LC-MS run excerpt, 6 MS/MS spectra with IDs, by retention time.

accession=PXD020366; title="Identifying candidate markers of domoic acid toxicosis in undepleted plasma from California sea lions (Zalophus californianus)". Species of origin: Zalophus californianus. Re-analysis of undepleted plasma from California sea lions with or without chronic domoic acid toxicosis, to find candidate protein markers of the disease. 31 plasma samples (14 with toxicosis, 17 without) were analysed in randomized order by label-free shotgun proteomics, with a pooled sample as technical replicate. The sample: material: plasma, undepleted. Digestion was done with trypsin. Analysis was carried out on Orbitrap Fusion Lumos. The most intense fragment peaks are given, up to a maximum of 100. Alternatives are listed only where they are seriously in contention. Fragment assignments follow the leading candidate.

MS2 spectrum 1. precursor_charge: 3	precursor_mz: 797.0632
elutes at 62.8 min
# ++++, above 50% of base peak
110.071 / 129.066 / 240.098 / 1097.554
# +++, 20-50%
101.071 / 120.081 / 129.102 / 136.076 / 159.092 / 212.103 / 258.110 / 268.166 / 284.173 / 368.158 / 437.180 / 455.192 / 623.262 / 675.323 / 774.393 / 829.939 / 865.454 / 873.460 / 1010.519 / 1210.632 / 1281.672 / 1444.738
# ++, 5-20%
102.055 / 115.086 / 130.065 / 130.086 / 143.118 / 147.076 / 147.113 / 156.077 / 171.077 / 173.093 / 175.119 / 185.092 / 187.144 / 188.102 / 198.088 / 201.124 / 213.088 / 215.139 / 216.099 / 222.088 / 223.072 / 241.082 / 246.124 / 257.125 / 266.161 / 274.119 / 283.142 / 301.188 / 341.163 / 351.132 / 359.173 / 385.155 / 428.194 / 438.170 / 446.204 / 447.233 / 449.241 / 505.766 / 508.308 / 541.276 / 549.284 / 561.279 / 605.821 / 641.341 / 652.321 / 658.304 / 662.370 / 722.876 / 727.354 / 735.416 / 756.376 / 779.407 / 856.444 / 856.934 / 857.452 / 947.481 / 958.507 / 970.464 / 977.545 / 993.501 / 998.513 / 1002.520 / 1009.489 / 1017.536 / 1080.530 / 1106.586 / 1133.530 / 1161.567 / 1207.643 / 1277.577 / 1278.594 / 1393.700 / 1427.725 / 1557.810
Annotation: y1 = 147.113 | y2 = 284.173 | y3 = 447.233 | y4 = 561.279 | y5 = 675.323 | y6 = 774.393 | y7 = 873.460 | y8 = 1010.519 | y8 2+ = 505.766 | y9 = 1097.554 | y9 2+ = 549.284 | y10 = 1210.632 | y10 2+ = 605.821 | y11 = 1281.672 | y11 2+ = 641.341 | y12 = 1444.738 | y12 2+ = 722.876 | y13 = 1557.810 | y13 2+ = 779.407 | y14 2+ = 829.939 | y15 2+ = 865.454 | y16 2+ = 958.507 | b2 = 258.110 | y1-H2O = 129.102 | y1-NH3 = 130.086 | y2-H2O = 266.161 | y5-NH3 = 658.304 | y7-NH3 = 856.444 | y8-NH3 = 993.501 | y9-NH3 = 1080.530 | y12-NH3 = 1427.725 | b2-H2O = 240.098 | b2-NH3 = 241.082 | b3-H2O = 368.158 | b4-H2O = 455.192 | a1 = 102.055 | internal AT = 173.093 | internal TL-CO = 187.144 | internal QS-CO = 188.102 | internal QS-H2O = 198.088 | internal LS = 201.124 | internal TL = 215.139 | internal QS = 216.099 | internal SW-CO = 246.124 | internal QQ = 257.125 | internal SW = 274.119 | internal WAT-H2O = 341.163 | internal WAT = 359.173 | internal SWAT = 446.204 | internal ATLY = 449.241 | immonium Q = 101.071 | immonium H = 110.071 | immonium Y = 136.076 | immonium W = 159.092 | y7-NH3 isotope = 857.452
Assignment: EQQSWATLYALSHVVNNYHK at M+1 (confident)
PTMs: none
Share of listed intensity explained: 66%
Cleavages seen: 17 of 19

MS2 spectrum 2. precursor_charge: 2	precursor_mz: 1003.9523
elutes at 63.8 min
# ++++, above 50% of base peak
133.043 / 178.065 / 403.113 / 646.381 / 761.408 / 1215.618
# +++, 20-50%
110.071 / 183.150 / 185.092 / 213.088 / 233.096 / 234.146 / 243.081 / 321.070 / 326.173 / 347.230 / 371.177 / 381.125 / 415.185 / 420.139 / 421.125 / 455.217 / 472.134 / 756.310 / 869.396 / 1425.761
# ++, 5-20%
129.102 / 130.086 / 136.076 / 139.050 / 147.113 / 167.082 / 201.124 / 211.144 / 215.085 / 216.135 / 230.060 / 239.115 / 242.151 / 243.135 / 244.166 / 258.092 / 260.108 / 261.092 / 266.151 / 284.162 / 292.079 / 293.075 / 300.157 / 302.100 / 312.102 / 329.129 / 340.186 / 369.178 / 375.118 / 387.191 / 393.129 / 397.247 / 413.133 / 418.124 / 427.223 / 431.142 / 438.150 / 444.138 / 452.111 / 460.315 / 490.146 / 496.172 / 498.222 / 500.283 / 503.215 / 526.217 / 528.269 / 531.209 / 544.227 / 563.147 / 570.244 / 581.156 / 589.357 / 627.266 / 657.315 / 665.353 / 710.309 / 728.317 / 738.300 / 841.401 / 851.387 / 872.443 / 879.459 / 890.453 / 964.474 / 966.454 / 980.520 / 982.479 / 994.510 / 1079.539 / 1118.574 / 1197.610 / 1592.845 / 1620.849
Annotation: y1 = 147.113 | y2 = 234.146 | y3 = 347.230 | y4 = 460.315 | y5 = 589.357 | y6 = 646.381 | y7 = 761.408 | y8 = 890.453 | y10 = 1118.574 | y11 = 1215.618 | y13 = 1425.761 | b2 = 261.092 | b3 = 421.125 | b4 = 581.156 | y1-H2O = 129.102 | y1-NH3 = 130.086 | y2-H2O = 216.135 | y8-H2O = 872.443 | y11-H2O = 1197.610 | b2-H2O = 243.081 | b3-H2O = 403.113 | b4-H2O = 563.147 | a2 = 233.096 | a3 = 393.129 | internal GEI = 300.157 | internal EN[+0.9840]G = 302.100 | internal IPD = 326.173 | internal C[+57.0215]PI = 371.177 | internal LEN[+0.9840]G = 415.185 | internal C[+57.0215]C[+57.0215]P = 418.124 | internal EN[+0.9840]GE = 431.142 | internal MC[+57.0215]C[+57.0215] = 452.111 | internal PDLE = 455.217 | internal C[+57.0215]C[+57.0215]PI = 531.209 | internal PDLEN[+0.9840] = 570.244 | internal PDLEN[+0.9840]G = 627.266 | internal PIPDLE = 665.353 | immonium C(cam) = 133.043
Assignment: EMC[+57.0215]C[+57.0215]PIPDLEN[+0.9840]GEIISK at M+1 (probable)
PTMs: carbamidomethylation on C3, carbamidomethylation on C4 and deamidation on N11
Share of listed intensity explained: 54%
Cleavages seen: 13 of 16

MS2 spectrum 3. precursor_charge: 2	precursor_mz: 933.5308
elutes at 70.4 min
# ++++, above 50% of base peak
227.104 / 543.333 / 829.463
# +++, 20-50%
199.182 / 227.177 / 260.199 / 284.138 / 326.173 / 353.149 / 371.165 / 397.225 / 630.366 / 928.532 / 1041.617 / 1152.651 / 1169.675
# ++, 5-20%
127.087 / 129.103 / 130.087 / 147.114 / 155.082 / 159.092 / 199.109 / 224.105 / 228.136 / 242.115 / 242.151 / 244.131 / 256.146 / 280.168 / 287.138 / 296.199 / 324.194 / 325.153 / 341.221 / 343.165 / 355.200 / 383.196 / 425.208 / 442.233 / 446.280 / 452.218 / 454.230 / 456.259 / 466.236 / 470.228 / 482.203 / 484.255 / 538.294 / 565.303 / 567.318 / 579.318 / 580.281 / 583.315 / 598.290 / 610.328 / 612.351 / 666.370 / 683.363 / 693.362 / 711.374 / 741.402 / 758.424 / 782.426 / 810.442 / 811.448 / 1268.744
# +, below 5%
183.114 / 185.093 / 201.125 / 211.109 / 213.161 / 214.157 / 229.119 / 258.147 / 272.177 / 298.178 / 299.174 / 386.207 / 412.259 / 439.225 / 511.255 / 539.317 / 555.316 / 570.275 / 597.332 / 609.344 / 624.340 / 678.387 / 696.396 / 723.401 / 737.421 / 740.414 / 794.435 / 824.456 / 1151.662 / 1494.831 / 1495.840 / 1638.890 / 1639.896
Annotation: y1 = 147.114 | y2 = 260.199 | y3 = 446.280 | y4 = 543.333 | y5 = 630.366 | y6 = 758.424 | y7 = 829.463 | y8 = 928.532 | y9 = 1041.617 | y10 = 1169.675 | y11 = 1268.744 | y13 = 1494.831 | y15 = 1638.890 | b2 = 227.177 | b6 = 597.332 | b7 = 696.396 | b8 = 824.456 | y1-H2O = 129.103 | y1-NH3 = 130.087 | y5-H2O = 612.351 | y6-H2O = 740.414 | y6-NH3 = 741.402 | y7-H2O = 811.448 | y8-NH3 2+ = 456.259 | y10-H2O = 1151.662 | y10-NH3 = 1152.651 | b3-H2O = 296.199 | b6-H2O = 579.318 | b7-H2O = 678.387 | a2 = 199.182 | internal GP-CO = 127.087 | internal GP = 155.082 | internal LS-H2O = 183.114 | internal SP = 185.093 | internal PE-CO = 199.109 | internal LS = 201.125 | internal EV-H2O = 211.109 | internal LV = 213.161 | internal QL-CO = 214.157 | internal SGP-H2O = 224.105 | internal PE = 227.104 | internal VQ = 228.136 | internal EV = 229.119 | internal SGP = 242.115 | internal QL = 242.151 | internal LSG = 258.147 | internal AQS = 287.138 | internal VAQ = 299.174 | internal PEV = 326.173 | internal VQL = 341.221 | internal LSGP = 355.200 | internal GPEV = 383.196 | internal VAQS = 386.207 | internal PWL = 397.225 | internal QLVA = 412.259 | internal PEVQ = 454.230 | internal SPWL = 484.255 | internal PEVQL = 567.318 | immonium W = 159.092 | y13 isotope = 1495.840 | y15 isotope = 1639.896
Assignment: LLSGPEVQLVAQSPWLK at M+1 (confident)
PTMs: none
Share of listed intensity explained: 73%
Cleavages seen: 13 of 16

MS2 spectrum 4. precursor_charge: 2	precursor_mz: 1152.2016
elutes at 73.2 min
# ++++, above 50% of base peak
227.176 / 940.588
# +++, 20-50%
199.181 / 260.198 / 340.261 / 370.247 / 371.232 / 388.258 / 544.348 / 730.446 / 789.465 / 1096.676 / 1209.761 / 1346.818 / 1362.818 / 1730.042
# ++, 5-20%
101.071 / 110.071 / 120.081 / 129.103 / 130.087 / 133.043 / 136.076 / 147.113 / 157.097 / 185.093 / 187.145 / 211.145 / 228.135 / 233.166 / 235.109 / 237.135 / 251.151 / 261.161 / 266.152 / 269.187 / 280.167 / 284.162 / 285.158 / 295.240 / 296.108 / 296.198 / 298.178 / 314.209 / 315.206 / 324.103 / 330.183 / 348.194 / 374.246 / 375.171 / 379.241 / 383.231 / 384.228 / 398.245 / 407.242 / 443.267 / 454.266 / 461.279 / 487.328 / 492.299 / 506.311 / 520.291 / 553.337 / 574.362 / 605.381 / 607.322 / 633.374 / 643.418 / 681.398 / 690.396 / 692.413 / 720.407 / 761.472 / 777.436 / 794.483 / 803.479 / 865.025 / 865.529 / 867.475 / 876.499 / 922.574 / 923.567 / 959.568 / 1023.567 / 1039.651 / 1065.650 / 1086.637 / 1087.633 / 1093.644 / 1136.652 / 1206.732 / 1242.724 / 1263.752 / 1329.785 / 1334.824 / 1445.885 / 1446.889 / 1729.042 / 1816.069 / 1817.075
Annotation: y1 = 147.113 | y2 = 260.198 | y3 = 388.258 | y5 = 544.348 | y6 = 643.418 | y7 = 730.446 | y9 = 940.588 | y10 = 1039.651 | y11 = 1096.676 | y12 = 1209.761 | y12 2+ = 605.381 | y13 = 1346.818 | y14 = 1445.885 | y17 = 1729.042 | y17 2+ = 865.025 | b2 = 227.176 | b3 = 340.261 | b4 = 487.328 | b5 = 574.362 | b10 = 1093.644 | b11 = 1206.732 | b12 = 1263.752 | b13 = 1362.818 | b18 = 1816.069 | y1-H2O = 129.103 | y1-NH3 = 130.087 | y3-H2O = 370.247 | y3-NH3 = 371.232 | y9-H2O = 922.574 | y9-NH3 = 923.567 | y13-NH3 = 1329.785 | y21-NH3 2+ = 1086.637 | a2 = 199.181 | a10 = 1065.650 | a13 = 1334.824 | internal GV = 157.097 | internal SP = 185.093 | internal PL = 211.145 | internal VQ = 228.135 | internal LF-CO = 233.166 | internal FS = 235.109 | internal VH = 237.135 | internal HL = 251.151 | internal LF = 261.161 | internal PSV-H2O = 266.152 | internal PLS-H2O = 280.167 | internal PSV = 284.162 | internal GVQ = 285.158 | internal PLS = 298.178 | internal LFS-H2O = 330.183 | internal LFS = 348.194 | internal LLF = 374.246 | internal PSVV = 383.231 | internal VGVQ = 384.228 | internal VHLG = 407.242 | internal PLSVG = 454.266 | internal LLFS = 461.279 | internal PSVVH = 520.291 | internal PLSVGV = 553.337 | internal PSVVHL = 633.374 | immonium Q = 101.071 | immonium H = 110.071 | immonium F = 120.081 | y17 2+ isotope = 865.529 | y14 isotope = 1446.889 | y17 isotope = 1730.042 | b18 isotope = 1817.075
Assignment: LLLFSPSVVHLGVPLSVGVQLK at M+1 (confident)
PTMs: none
Share of listed intensity explained: 81%
Cleavages seen: 17 of 21

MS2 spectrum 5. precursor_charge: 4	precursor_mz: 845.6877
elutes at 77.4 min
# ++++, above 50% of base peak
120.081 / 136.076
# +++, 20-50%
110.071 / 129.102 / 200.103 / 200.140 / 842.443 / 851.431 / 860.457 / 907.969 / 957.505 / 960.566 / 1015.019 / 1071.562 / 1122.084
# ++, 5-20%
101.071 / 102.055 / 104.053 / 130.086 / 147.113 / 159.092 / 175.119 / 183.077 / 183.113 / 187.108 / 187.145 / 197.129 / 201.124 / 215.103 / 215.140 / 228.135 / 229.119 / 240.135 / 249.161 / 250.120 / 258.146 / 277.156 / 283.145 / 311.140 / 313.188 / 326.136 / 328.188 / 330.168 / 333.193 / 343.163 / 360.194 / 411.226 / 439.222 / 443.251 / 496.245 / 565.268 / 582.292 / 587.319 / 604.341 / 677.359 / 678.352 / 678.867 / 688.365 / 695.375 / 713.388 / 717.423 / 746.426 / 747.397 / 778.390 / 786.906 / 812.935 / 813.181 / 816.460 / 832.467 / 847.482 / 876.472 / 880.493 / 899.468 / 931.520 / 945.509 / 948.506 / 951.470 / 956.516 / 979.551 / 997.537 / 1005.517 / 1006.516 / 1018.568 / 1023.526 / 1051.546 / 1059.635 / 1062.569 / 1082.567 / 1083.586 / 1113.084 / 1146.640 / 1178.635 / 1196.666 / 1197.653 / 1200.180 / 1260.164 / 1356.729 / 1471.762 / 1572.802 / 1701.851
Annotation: y1 = 147.113 | y2 = 333.193 | y5 = 746.426 | y6 = 847.482 | y7 = 960.566 | y8 = 1059.635 | y10 = 1356.729 | y10 2+ = 678.867 | y11 = 1471.762 | y12 = 1572.802 | y12 2+ = 786.906 | y13 = 1701.851 | y13 2+ = 851.431 | y14 2+ = 907.969 | y15 2+ = 957.505 | y16 2+ = 1015.019 | y17 2+ = 1071.562 | y18 2+ = 1122.084 | y19 2+ = 1178.635 | y20 2+ = 1260.164 | b2 = 228.135 | b3 = 343.163 | b7 = 713.388 | b8 = 860.457 | b9 = 1023.526 | y1-H2O = 129.102 | y1-NH3 = 130.086 | y12-NH3 2+ = 778.390 | y14-NH3 2+ = 899.468 | y15-H2O 2+ = 948.506 | y16-NH3 2+ = 1006.516 | y17-H2O 2+ = 1062.569 | y18-H2O 2+ = 1113.084 | b3-NH3 = 326.136 | b4-NH3 = 439.222 | b5-NH3 = 496.245 | b6-H2O = 582.292 | b7-H2O = 695.375 | b8-H2O = 842.443 | b9-H2O = 1005.517 | a1 = 101.071 | a2 = 200.140 | a8 = 832.467 | internal SL-H2O = 183.113 | internal VD-CO = 187.108 | internal LT-CO = 187.145 | internal LT-H2O = 197.129 | internal SL = 201.124 | internal VD = 215.103 | internal LT = 215.140 | internal DL = 229.119 | internal KE-H2O = 240.135 | internal YL-CO = 249.161 | internal KE = 258.146 | internal YL = 277.156 | internal FY-CO = 283.145 | internal FY = 311.140 | internal VDL = 328.188 | internal TLD = 330.168 | internal LTLD = 443.251 | immonium E = 102.055 | immonium H = 110.071 | immonium F = 120.081 | immonium Y = 136.076 | immonium W = 159.092
Assignment: QVDLGSLFYLTLDVLETDC[+57.0215]HVLTRKEWK at M+1 (confident)
PTMs: carbamidomethylation on C19
Share of listed intensity explained: 77%
Cleavages seen: 20 of 27

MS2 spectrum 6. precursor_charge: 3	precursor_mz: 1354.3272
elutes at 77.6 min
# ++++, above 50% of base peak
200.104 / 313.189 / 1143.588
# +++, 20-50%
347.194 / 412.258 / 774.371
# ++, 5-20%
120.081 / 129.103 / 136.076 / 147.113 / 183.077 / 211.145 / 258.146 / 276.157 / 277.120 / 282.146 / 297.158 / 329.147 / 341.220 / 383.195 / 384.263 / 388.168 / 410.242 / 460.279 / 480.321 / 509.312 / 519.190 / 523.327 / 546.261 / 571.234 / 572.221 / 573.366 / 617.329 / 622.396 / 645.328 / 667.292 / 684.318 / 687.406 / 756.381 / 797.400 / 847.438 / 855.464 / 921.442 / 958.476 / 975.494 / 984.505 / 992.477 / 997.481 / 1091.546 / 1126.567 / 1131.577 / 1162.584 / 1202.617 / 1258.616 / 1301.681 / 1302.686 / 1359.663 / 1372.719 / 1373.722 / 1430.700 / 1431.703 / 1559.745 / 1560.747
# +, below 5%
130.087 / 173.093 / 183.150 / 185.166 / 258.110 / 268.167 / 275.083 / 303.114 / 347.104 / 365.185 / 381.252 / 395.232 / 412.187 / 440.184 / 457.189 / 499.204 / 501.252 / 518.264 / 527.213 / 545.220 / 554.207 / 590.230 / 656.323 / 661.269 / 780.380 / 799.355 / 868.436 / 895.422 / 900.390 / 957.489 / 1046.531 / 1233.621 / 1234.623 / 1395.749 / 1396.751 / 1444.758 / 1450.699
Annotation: y1 = 147.113 | y2 = 276.157 | y3 = 347.194 | y4 = 460.279 | y5 = 573.366 | y6 = 687.406 | y7 = 847.438 | y8 = 975.494 | y9 = 1046.531 | y10 = 1143.588 | y11 = 1258.616 | y12 = 1359.663 | y13 = 1430.700 | y14 = 1559.745 | y14 2+ = 780.380 | b2 = 200.104 | b3 = 313.189 | b4 = 412.258 | b5 = 509.312 | b6 = 622.396 | b13 = 1395.749 | y1-H2O = 129.103 | y1-NH3 = 130.087 | y2-H2O = 258.146 | y8-H2O = 957.489 | y8-NH3 = 958.476 | y10-NH3 = 1126.567 | b2-NH3 = 183.077 | b4-NH3 = 395.232 | a4 = 384.263 | internal AT = 173.093 | internal PL-CO = 183.150 | internal PL = 211.145 | internal QE = 258.110 | internal C[+57.0215]N = 275.083 | internal EF = 277.120 | internal PPS = 282.146 | internal PAQ = 297.158 | internal C[+57.0215]AA = 303.114 | internal AQE = 329.147 | internal QLV = 341.220 | internal DC[+57.0215]A = 347.104 | internal PPST = 383.195 | internal C[+57.0215]NL = 388.168 | internal DPAQ = 412.187 | internal PAQC[+57.0215] = 457.189 | internal C[+57.0215]NLL = 501.252 | internal PPSTY = 546.261 | internal PAQC[+57.0215]N = 571.234 | internal PPSTYV = 645.328 | internal PAQC[+57.0215]NL = 684.318 | immonium F = 120.081 | immonium Y = 136.076 | b13 isotope = 1396.751 | y13 isotope = 1431.703 | y14 isotope = 1560.747
Assignment: AQLVPLPPSTYVEFAVAATDC[+57.0215]AAQEATDPAQC[+57.0215]NLLAEK at M+1 (confident)
PTMs: carbamidomethylation on C21 and carbamidomethylation on C32
Share of listed intensity explained: 71%
Cleavages seen: 20 of 37